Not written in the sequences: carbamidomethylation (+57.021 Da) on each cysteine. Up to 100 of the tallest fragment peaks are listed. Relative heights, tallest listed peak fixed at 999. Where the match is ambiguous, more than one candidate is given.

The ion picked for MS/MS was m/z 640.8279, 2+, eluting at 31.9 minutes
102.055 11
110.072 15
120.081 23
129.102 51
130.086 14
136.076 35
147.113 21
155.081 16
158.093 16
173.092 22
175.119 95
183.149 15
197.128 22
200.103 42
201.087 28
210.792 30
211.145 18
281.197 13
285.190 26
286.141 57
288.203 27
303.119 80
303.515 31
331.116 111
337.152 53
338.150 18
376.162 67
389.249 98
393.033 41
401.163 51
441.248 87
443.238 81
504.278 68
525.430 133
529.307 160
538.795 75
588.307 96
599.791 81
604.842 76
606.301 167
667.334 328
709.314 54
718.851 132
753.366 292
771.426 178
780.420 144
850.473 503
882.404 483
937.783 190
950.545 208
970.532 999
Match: EAATQLYDTLR
Probability correct: 99%
PTMs: none | Monoisotopic mass: 1279.6408 Da | Cleavages seen: 7 of 10 | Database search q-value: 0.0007 | Protein match: Amidase domain-containing protein (CHLRE_02g114850v5, A0A2K3E380) | Species: Chlamydomonas reinhardtii | Order not shown by the fragments: E1-A2, A3-Q5
Fragment annotation:
667.33 → y5
780.42 → y6
389.25 → y3
175.12 → y1
504.28 → y4
136.08 → Y immonium
201.09 → b2
288.20 → y2
173.09 → a2
158.09 → y1-NH3
102.06 → a1

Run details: The sample was obtained from Chlamydomonas reinhardtii. Recorded for this sample: material: cells, membrane-enriched pellet; treatment: control (UV-B blocked); time: 16 h; medium: High Salt Medium. Proteolysis: trypsin. Spectra were acquired on Q Exactive HF.